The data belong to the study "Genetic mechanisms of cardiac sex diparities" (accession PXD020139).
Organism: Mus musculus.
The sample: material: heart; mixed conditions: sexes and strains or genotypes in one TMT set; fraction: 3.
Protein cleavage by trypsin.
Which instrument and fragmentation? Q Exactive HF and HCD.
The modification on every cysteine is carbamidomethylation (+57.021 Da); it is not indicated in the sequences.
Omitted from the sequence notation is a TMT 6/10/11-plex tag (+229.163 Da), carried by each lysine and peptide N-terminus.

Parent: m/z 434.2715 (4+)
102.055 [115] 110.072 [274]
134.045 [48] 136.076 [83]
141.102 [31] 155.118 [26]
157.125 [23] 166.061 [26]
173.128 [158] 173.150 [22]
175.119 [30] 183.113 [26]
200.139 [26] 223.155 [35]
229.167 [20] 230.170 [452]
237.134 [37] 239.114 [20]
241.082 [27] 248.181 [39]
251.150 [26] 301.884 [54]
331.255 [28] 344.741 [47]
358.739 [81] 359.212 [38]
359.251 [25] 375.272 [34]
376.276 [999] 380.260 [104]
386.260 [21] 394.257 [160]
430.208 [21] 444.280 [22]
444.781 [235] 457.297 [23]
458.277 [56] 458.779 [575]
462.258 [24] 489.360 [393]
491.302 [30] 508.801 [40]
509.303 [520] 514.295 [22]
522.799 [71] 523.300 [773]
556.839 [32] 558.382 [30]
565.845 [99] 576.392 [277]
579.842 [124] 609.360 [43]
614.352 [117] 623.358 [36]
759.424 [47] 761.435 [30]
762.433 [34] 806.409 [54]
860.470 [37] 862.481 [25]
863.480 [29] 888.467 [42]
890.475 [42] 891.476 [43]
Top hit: EKAEELSLK
Confidence: confident, 99%
Elemental formula: C69[13C]12H139N14[15N]3O23 | Intensity explained: 60% | Cleavages seen: 8 of 8 | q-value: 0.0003
Fragment matches:
376.28,y1+
523.30,b5++
458.78,b4++
230.17,intact tag
489.36,y2+
576.39,y3+
394.26,b3++
579.84,b6++
614.35,b7-H2O++
102.06,E immonium
358.74,b2++
359.21,b1+
623.36,b7++
558.38,y3-H2O+
359.25,y1-NH3+
514.30,b5-H2O++